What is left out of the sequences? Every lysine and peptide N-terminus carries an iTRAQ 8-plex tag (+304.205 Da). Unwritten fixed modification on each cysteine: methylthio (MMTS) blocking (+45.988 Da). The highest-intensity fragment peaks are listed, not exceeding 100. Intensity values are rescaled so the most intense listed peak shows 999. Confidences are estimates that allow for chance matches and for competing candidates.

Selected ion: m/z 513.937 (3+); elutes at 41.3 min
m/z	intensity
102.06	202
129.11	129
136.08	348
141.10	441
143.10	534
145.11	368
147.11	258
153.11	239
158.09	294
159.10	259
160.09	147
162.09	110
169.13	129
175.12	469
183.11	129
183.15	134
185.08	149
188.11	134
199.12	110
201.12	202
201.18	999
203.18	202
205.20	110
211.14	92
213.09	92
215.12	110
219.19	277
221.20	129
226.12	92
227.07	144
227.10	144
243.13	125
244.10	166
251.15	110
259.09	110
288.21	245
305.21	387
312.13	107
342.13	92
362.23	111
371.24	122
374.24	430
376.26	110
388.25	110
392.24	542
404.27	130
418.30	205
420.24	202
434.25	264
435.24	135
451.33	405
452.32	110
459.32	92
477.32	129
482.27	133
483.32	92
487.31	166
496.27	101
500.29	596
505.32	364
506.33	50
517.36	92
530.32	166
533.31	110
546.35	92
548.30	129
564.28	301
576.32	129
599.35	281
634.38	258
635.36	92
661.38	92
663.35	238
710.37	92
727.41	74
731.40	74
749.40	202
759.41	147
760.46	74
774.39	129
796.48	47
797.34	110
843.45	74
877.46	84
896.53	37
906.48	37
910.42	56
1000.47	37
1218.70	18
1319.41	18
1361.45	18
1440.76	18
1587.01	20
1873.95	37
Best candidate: SLEDQVEM(ox)LR
Probability correct: 99%
Other contenders: none in contention
Mods: oxidation on M8 | Molecular formula: C57[13C]7H110N17[15N]O23S | Theoretical neutral mass: 1538.7917 Da | Matched intensity: 26% | Bonds covered: 9 of 9 | Protein: Glucosidase 2 subunit beta (PRKCSH, P14314)
Fragment matches: 102.06 = Imm-E, 158.09 = y1-NH3, 175.12 = y1, 288.21 = y2, 392.24 = b1, 435.24 = y3, 487.31 = b2-H2O, 500.29 = y4-CH4SO, 505.32 = b2, 564.28 = y4, 634.38 = b3, 663.35 = y5, 727.41 = y6-CH4SO, 731.40 = b4-H2O, 749.40 = b4, 774.39 = y6-NH3, 877.46 = b5

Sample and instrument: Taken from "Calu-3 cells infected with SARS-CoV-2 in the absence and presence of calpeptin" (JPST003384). Sample species: Homo sapiens. The sample: strain: Calu-3; material: cells. The digestion used trypsin. Measured on TripleTOF 5600.